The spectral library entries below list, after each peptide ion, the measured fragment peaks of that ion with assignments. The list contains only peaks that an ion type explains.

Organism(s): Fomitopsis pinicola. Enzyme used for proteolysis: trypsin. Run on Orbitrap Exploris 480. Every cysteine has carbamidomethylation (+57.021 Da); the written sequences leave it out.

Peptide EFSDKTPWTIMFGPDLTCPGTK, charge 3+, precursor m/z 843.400
(120.081, 10000) <immonium F>
(129.102, 3394) <y1-H2O>
(147.113, 2855) <y1>
(249.124, 4869) <a2>
(277.119, 2264) <b2>
(402.235, 9484) <y4>
(494.740, 4609) <y9(2+)>
(562.268, 3801) <y5>
(663.312, 4552) <y6>
(690.315, 1915) <b6-H2O>
(708.324, 3090) <b6>
(776.389, 2552) <y7>
(988.474, 8348) <y9>
(1045.505, 9136) <y10>
(1074.501, 3681) <b9-H2O>
(1092.504, 3041) <b9>
(1192.570, 6593) <y11>
(1323.625, 3932) <y12>
Chance of being right: 99%

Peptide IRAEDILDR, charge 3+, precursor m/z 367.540
(158.093, 552) <y1-NH3>
(175.119, 4919) <y1>
(201.087, 228) <int AE>
(201.124, 594) <int DI-CO>
(202.120, 354) <y3(2+)>
(229.118, 334) <int DI>
(235.640, 321) <b4(2+)>
(253.166, 1285) <b2-NH3>
(270.193, 697) <b2>
(273.121, 748) <y2-NH3>
(290.146, 3545) <y2>
(293.154, 450) <b5(2+)>
(341.226, 351) <b3>
(386.202, 276) <y3-NH3>
(403.230, 7026) <y3>
(442.280, 358) <a4>
(470.271, 1138) <b4>
(472.213, 322) <int RAED>
(494.266, 416) <y8(2+)>
(516.313, 421) <y4>
(567.290, 556) <b5-H2O>
(585.299, 10000) <b5>
(631.345, 202) <y5>
(698.386, 711) <b6>
Chance of being right: 99%

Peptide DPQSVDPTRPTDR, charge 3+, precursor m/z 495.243
(175.119, 2263) <y1>
(185.092, 2200) <a2>
(213.087, 719) <b2>
(413.219, 789) <y7-NH3(2+)>
(421.727, 10000) <y7(2+)>
(456.901, 742) <y12(3+)>
(479.243, 1564) <y8(2+)>
(528.776, 934) <y9(2+)>
(572.291, 4255) <y10(2+)>
(627.809, 2218) <y11-NH3(2+)>
(636.319, 2083) <y11(2+)>
Chance of being right: 99%

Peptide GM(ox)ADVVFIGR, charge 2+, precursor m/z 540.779
(120.081, 10000) <immonium F>
(141.066, 1401) <b2-CH4SO>
(175.120, 1621) <y1>
(205.065, 3817) <b2>
(232.141, 1924) <y2>
(345.221, 1317) <y3>
(492.293, 3221) <y4>
(591.362, 3536) <y5>
(690.436, 3882) <y6>
(805.457, 1584) <y7>
(876.495, 5269) <y8>
Chance of being right: 99%